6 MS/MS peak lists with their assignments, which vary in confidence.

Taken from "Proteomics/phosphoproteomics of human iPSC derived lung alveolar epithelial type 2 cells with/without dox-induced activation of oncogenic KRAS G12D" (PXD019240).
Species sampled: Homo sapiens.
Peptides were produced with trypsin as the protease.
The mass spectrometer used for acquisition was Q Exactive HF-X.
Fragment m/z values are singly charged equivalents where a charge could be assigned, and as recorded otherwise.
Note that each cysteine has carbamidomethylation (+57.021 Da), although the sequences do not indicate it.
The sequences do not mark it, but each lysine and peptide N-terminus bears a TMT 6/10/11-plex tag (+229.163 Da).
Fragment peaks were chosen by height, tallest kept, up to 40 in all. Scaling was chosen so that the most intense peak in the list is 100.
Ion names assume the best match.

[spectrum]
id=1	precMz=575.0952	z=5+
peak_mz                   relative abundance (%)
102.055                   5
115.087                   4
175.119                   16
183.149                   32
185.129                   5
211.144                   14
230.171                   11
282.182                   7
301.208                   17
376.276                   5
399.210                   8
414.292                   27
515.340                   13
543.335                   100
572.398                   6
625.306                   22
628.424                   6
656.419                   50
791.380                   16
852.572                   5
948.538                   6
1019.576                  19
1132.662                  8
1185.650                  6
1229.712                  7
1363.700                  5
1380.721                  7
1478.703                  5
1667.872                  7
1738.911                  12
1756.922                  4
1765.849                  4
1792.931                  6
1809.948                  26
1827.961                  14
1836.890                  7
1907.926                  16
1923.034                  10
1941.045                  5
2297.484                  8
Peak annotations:
- y1 +R, 175.119
- y3 +SH, 399.210
- y5 +PE, 625.306
- b1 +A, 301.208
- b2 +L, 414.292
- b3 +E, 543.335
- b4 +L, 656.419
- y7-H3PO4, 791.380
- y12-H3PO4, 1478.703
- y15-H3PO4, 1765.849
- y16-H3PO4, 1836.890
- y17-H3PO4, 1907.926
- a3, 515.340
- a4, 628.424
- int(LP-CO), 183.149
- int(LA), 185.129
- int(LP), 211.144
- int(PLA), 282.182
- imm(E), 102.055
- intact tag, 230.171
First choice: ALELPLAASSIPRPRT[Phospho]PS[Phospho]PESHR
Est. probability: 80%
Lower-ranked matches: ALELPLAAS[Phospho]SIPRPRTPS[Phospho]PESHR, 10%; ALELPLAASS[Phospho]IPRPRTPS[Phospho]PESHR, 5%

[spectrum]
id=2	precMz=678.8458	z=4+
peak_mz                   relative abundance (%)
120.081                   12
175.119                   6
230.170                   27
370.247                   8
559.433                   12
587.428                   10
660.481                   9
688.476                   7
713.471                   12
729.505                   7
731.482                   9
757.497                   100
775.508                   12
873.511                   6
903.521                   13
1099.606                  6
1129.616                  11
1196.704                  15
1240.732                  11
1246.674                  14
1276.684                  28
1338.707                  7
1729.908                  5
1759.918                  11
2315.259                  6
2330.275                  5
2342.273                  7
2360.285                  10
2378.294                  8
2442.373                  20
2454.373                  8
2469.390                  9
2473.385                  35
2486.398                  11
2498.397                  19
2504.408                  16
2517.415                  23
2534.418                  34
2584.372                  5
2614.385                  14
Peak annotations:
- y1 +R, 175.119
- b1 +K, 587.428
- b2 +T, 688.476
- b8, 1338.707
- y6-H3PO4, 903.521
- y8-H3PO4, 1129.616
- y9-H3PO4, 1276.684
- y14-H3PO4, 1759.918
- b3-H3PO4, 757.497
- b8-H3PO4, 1240.732
- a1, 559.433
- a2, 660.481
- imm(F), 120.081
- intact tag, 230.170
First choice: KTS[Phospho]PASLDFPESQKS[Phospho]SR
Est. probability: 20%
Lower-ranked matches: KTS[Phospho]PASLDFPESQKSS[Phospho]R, 15%; KTS[Phospho]PASLDFPES[Phospho]QKSSR, 15%; KTSPAS[Phospho]LDFPESQKS[Phospho]SR, 15%

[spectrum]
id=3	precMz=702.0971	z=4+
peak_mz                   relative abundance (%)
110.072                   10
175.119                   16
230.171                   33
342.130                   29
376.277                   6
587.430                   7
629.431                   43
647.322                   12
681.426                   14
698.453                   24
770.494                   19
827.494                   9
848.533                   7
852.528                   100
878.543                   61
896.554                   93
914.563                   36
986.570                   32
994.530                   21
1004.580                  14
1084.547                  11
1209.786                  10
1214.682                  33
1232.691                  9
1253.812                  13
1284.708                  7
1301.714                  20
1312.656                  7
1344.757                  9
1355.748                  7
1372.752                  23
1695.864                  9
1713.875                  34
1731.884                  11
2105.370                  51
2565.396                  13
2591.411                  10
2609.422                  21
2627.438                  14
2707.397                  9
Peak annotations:
- y1 +R, 175.119
- y3 +PK, 629.431
- y6 +PTS[Phospho], 994.530
- b1 +K, 587.430
- b5, 1084.547
- b7 +LD, 1312.656
- y4-H3PO4, 698.453
- y6-H3PO4, 896.554
- b3-H3PO4, 770.494
- b5-H3PO4, 986.570
- b7-H3PO4, 1214.682
- b8-H3PO4, 1301.714
- b9-H3PO4, 1372.752
- b12-H3PO4, 1713.875
- int(PED), 342.130
- intact tag, 230.171
First choice: KNS[Phospho]TDLDSAPEDPTS[Phospho]PKR
Est. probability: 55%
Lower-ranked matches: KNSTDLDS[Phospho]APEDPTS[Phospho]PKR, 40%; KNST[Phospho]DLDSAPEDPTS[Phospho]PKR, 5%

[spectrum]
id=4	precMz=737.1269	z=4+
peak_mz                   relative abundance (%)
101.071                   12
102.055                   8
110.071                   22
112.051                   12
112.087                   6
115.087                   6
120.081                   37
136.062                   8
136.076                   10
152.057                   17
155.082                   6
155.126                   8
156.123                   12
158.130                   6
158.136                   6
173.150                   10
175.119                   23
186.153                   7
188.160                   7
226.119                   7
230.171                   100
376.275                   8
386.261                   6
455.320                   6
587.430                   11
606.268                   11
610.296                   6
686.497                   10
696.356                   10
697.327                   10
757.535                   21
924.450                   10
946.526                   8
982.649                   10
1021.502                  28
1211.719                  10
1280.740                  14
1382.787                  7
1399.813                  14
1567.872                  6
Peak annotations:
- y1 +R, 175.119
- y5, 696.356
- y7 +PM, 924.450
- y8 +P, 1021.502
- b1 +K, 587.430
- b2 +V, 686.497
- b3 +A, 757.535
- b5 +PQ, 982.649
- b7 +ND, 1211.719
- b8-H3PO4, 1280.740
- imm(Q), 101.071
- imm(H), 110.071
- imm(R-NH3), 112.087
- imm(F), 120.081
- intact tag, 230.171
First choice: KVAPQNDS[Phospho]FGTQLPPMHQQQR
Est. probability: 80%
Lower-ranked matches: KVAPQNDSFGT[Phospho]QLPPMHQQQR, 20%

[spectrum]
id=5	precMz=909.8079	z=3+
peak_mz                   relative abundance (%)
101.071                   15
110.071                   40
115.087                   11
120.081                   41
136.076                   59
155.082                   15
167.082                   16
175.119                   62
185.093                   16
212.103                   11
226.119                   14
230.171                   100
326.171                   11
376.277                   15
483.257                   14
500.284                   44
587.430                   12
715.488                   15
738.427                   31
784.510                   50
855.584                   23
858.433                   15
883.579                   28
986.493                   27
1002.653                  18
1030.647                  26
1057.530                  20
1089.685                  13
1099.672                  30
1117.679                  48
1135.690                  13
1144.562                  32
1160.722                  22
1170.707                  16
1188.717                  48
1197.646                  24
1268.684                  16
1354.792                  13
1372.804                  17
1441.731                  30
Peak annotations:
- y1 +R, 175.119
- y4 +PLD, 500.284
- y8, 858.433
- y10 +GA, 986.493
- y11 +A, 1057.530
- y12 +S, 1144.562
- y15 +PSL, 1441.731
- b1 +K, 587.430
- b2 +Q, 715.488
- y4-NH3, 483.257
- b3-H3PO4, 784.510
- b4-H3PO4, 883.579
- b5-H3PO4, 1030.647
- b6-H3PO4, 1117.679
- b6-H2O, 1197.646
- b7-H3PO4, 1188.717
- b7-H2O, 1268.684
- b9-H3PO4, 1372.804
- int(PS-H2O), 167.082
- int(PS), 185.093
- int(PLD), 326.171
- imm(Q), 101.071
- imm(F), 120.081
- intact tag, 230.171
First choice: KQS[Phospho]VFSAPSLSAGASAAEPLDR
Est. probability: 98%

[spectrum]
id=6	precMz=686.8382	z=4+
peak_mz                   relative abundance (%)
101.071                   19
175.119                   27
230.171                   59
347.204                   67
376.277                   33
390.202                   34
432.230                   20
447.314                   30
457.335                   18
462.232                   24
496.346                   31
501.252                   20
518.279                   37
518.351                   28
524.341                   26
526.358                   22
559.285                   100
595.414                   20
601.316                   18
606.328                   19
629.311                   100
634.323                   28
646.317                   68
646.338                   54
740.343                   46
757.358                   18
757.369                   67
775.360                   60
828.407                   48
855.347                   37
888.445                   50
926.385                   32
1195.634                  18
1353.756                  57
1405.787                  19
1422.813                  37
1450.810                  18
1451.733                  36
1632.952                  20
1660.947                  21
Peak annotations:
- y1 +R, 175.119
- y3 +AT, 347.204
- y4 +D, 462.232
- y5 +P, 559.285
- y6 +S, 646.317
- y7 +E, 775.360
- y8 +L, 888.445
- y11 +PPL, 1195.634
- b2 +SD, 432.230
- b5 +S[Phospho]QQ, 855.347
- b6 +A, 926.385
- b3-H3PO4, 501.252
- b4-H3PO4, 629.311
- b5-H3PO4, 757.369
- b6-H3PO4, 828.407
- b9-H3PO4, 1451.733
- int(VK), 457.335
- imm(Q), 101.071
- intact tag, 230.171
First choice: SDS[Phospho]QQAVKS[Phospho]PPLLESPDATR
Est. probability: 99%